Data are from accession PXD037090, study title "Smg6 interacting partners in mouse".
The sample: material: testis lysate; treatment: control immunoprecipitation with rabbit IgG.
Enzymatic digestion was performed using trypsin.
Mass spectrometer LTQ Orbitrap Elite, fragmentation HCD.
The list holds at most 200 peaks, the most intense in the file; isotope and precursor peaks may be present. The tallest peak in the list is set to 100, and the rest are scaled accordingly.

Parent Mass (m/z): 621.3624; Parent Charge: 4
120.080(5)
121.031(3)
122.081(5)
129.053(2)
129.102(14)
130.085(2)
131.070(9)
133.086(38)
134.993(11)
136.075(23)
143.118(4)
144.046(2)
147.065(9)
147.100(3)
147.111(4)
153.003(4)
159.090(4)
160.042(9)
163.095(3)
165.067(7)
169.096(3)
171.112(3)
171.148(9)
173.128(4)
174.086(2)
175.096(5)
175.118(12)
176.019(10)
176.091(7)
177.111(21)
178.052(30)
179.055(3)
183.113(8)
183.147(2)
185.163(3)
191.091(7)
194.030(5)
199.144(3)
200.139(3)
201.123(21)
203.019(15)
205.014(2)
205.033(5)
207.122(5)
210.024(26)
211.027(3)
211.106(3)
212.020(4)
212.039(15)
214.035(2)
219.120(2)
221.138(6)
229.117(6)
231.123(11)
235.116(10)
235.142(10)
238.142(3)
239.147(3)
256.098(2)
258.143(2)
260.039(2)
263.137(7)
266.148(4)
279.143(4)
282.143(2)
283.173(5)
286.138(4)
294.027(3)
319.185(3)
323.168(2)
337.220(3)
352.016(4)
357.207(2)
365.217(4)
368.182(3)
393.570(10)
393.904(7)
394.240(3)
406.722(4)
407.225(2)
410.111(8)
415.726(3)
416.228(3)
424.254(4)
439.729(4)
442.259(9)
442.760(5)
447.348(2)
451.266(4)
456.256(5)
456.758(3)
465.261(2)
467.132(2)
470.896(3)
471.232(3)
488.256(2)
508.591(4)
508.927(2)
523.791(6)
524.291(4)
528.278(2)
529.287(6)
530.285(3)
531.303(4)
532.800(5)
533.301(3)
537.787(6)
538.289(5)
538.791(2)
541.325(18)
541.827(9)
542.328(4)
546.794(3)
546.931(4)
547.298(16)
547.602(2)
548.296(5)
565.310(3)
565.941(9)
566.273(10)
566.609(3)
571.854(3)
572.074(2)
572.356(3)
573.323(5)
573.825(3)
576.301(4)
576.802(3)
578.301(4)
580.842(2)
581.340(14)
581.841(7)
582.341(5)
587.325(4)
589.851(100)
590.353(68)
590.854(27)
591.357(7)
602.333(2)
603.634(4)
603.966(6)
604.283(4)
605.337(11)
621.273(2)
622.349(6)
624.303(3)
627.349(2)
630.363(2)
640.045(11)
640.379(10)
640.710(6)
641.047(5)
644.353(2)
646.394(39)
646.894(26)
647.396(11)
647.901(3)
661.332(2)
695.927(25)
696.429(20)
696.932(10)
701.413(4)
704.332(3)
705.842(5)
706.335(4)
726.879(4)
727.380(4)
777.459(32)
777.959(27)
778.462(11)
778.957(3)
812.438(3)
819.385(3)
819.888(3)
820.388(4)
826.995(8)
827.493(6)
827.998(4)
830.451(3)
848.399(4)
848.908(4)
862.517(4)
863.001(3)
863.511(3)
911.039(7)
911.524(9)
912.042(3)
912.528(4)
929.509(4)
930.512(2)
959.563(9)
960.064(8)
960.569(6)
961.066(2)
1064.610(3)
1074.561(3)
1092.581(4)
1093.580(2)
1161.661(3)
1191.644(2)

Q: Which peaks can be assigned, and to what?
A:
| m/z | ion |
|---|---|
| 175.118 | y1 |
| 541.325 | y9 2+ |
| 589.851 | y10 2+ |
| 393.570 | y10 3+ |
| 646.394 | y11 2+ |
| 695.927 | y12 2+ |
| 777.459 | y13 2+ |
| 826.995 | y14 2+ |
| 862.517 | y15 2+ |
| 911.039 | y16 2+ |
| 959.563 | y17 2+ |
| 640.045 | y17 3+ |
| 229.117 | b2 |
| 565.310 | b5 |
| 830.451 | b8 |
| 415.726 | b8 2+ |
| 929.509 | b9 |
| 465.261 | b9 2+ |
| 1092.581 | b10 |
| 546.794 | b10 2+ |
| 1191.644 | b11 |
| 1064.610 | y9-NH3 |
| 1161.661 | y10-NH3 |
| 580.842 | y10-H2O 2+ |
| 581.340 | y10-NH3 2+ |
| 211.106 | b2-H2O |
| 282.143 | b3-H2O |
| 547.298 | b5-H2O |
| 644.353 | b6-H2O |
| 323.168 | b6-NH3 2+ |
| 812.438 | b8-H2O |
| 406.722 | b8-H2O 2+ |
| 456.256 | b9-H2O 2+ |
| 1074.561 | b10-H2O |
| 537.787 | b10-H2O 2+ |
| 587.325 | b11-H2O 2+ |
| 201.123 | a2 |
| 143.118 | int. VA-CO |
| 169.096 | int. PA |
| 171.112 | int. VA |
| 200.139 | int. AK |
| 207.122 | int. HP-CO |
| 235.116 | int. HP |
| 235.142 | int. VY-CO |
| 263.137 | int. VY |
| 266.148 | int. PPA |
| 365.217 | int. PPAV |
| 528.278 | int. PPAVY |
| 627.349 | int. PPAVYV |
| 136.075 | imm. Y |
| 393.904 | y10 3+ isotope |
| 394.240 | y10 3+ 2nd isotope |
| 407.225 | b8-H2O 2+ isotope |
| 416.228 | b8 2+ isotope |
| 456.758 | b9-H2O 2+ isotope |
| 538.289 | b10-H2O 2+ isotope |
| 538.791 | b10-H2O 2+ 2nd isotope |
| 541.827 | y9 2+ isotope |
| 542.328 | y9 2+ 2nd isotope |
| 548.296 | b5-H2O isotope |
| 581.841 | y10-NH3 2+ isotope |
| 582.341 | y10-NH3 2+ 2nd isotope |
| 590.353 | y10 2+ isotope |
| 590.854 | y10 2+ 2nd isotope |
| 591.357 | y10 2+ 3rd isotope |
| 640.379 | y17 3+ isotope |
| 640.710 | y17 3+ 2nd isotope |
| 641.047 | y17 3+ 3rd isotope |
| 646.894 | y11 2+ isotope |
| 647.396 | y11 2+ 2nd isotope |
| 647.901 | y11 2+ 3rd isotope |
| 696.429 | y12 2+ isotope |
| 696.932 | y12 2+ 2nd isotope |
| 777.959 | y13 2+ isotope |
| 778.462 | y13 2+ 2nd isotope |
| 778.957 | y13 2+ 3rd isotope |
| 827.493 | y14 2+ isotope |
| 827.998 | y14 2+ 2nd isotope |
| 930.512 | b9 isotope |
| 960.064 | y17 2+ isotope |
| 960.569 | y17 2+ 2nd isotope |
| 961.066 | y17 2+ 3rd isotope |
| 1093.580 | b10 isotope |

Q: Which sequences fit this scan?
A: EVAKHPPAVYVLPPAREQLVLR
Confidence: very high

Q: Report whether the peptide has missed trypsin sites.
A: Yes; the enzyme missed 2, after K4 and R16.